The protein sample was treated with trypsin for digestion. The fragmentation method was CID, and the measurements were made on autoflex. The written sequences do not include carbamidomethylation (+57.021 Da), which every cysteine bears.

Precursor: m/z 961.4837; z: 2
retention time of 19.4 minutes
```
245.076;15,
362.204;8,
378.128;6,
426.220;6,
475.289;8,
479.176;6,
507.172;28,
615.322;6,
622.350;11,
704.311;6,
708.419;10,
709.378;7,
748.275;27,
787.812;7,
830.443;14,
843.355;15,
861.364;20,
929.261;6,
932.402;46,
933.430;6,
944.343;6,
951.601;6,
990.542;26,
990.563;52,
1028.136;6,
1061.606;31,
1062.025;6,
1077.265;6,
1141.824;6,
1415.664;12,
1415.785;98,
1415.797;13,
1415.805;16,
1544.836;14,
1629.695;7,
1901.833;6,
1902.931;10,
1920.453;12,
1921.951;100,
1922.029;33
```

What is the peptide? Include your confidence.
DFDEPGSLAPTGLFLGGTK
Match confidence: very strong
Other possibilities: -

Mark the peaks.
  1921.951 p
  1415.785 y15
  990.563 y10
  932.402 b9
  1061.606 y11
  507.172 b4
  748.275 b7
  861.364 b8
  245.076 int. DE
  843.355 b8-18
  1544.836 y16
  830.443 y17^2
  622.350 y6
  362.204 y4
  475.289 y5
  479.176 a4
  378.128 b3

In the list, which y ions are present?
y4, y5, y6, y10, y11, y15, y16 and y17.

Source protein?
Profilin LP04 (Os06g0152100, Q5VMJ3), residues 53 to 71.

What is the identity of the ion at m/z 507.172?
The ion b4 accounts for m/z 507.172: the first 4 residues (DFDE), charge 1+.

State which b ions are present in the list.
b3, b4, b7, b8 and b9.